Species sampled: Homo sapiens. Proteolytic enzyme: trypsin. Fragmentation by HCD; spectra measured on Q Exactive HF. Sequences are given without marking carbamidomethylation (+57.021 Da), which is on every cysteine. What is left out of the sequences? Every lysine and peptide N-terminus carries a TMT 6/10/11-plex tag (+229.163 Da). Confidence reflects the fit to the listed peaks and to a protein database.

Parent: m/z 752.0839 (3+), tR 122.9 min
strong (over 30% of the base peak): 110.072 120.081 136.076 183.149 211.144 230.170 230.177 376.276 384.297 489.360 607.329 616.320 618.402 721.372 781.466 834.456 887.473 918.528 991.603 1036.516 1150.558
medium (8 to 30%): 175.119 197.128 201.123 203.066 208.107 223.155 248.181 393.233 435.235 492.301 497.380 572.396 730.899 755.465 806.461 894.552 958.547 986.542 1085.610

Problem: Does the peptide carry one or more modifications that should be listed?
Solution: Nope.

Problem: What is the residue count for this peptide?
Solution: 16 residues long.

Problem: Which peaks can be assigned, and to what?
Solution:
mz,ion
376.276,y1
489.360,y2
618.402,y3
781.466,y4
894.552,y5
991.603,y6
393.233,b1
492.301,b2
607.329,b3
721.372,b5
834.456,b6
1036.516,b8
1150.558,b9
806.461,a6
183.149,internal LP-CO
201.123,internal IS
203.066,internal SD
211.144,internal LP
136.076,Y immonium
230.170,whole tag

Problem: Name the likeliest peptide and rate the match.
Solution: YVDGGISDNLPLYELK (99%)